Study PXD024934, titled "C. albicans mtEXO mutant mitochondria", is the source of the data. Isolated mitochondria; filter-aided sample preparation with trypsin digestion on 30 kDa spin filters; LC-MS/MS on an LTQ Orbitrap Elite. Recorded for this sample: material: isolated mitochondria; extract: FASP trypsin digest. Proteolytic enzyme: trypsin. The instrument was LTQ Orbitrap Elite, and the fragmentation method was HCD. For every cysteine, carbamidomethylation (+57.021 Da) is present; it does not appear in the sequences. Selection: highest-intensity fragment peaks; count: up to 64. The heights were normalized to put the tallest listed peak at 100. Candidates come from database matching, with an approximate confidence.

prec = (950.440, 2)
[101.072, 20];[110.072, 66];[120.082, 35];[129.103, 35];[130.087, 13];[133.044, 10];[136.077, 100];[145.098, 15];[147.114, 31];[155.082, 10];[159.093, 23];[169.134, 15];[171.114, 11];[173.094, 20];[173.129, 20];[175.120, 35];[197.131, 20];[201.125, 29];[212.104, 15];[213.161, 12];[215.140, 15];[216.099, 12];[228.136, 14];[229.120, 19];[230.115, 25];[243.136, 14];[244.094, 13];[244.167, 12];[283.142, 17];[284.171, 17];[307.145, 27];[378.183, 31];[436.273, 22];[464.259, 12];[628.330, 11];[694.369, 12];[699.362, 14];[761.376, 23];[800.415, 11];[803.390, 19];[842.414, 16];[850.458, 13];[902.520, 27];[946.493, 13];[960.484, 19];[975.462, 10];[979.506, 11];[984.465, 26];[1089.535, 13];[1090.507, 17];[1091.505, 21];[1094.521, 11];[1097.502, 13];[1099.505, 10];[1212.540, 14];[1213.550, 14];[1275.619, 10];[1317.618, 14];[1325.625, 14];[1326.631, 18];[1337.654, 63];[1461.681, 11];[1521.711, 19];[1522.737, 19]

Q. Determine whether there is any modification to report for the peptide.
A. None to report.

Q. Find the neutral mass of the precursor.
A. Result 1898.865 Da; calc: (m/z − 1.00728) × 2.

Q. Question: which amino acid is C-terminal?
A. K, lysine.

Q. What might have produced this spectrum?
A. {"AGYSPVLDCHTAHIACK": "probable"}

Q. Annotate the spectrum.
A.
| m/z | ion |
|---|---|
| 147.114 | y1+ |
| 307.145 | y2+ |
| 378.183 | y3+ |
| 628.330 | y5+ |
| 699.362 | y6+ |
| 800.415 | y7+ |
| 1097.502 | y9+ |
| 1212.540 | y10+ |
| 1325.625 | y11+ |
| 1521.711 | y13+ |
| 761.376 | y13++ |
| 803.390 | b8+ |
| 1522.737 | b14+ |
| 129.103 | y1-H2O+ |
| 130.087 | y1-NH3+ |
| 101.072 | a2+ |
| 110.072 | imm H |
| 133.044 | imm C(cam) |
| 136.077 | imm Y |
| 1213.550 | y10+ 13C |
| 1326.631 | y11+ 13C |

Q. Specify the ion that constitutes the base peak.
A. The identity of the m/z 136.077 peak is imm Y: the immonium ion of tyrosine.

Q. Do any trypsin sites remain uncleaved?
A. No site was missed.

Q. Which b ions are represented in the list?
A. b8 and b14.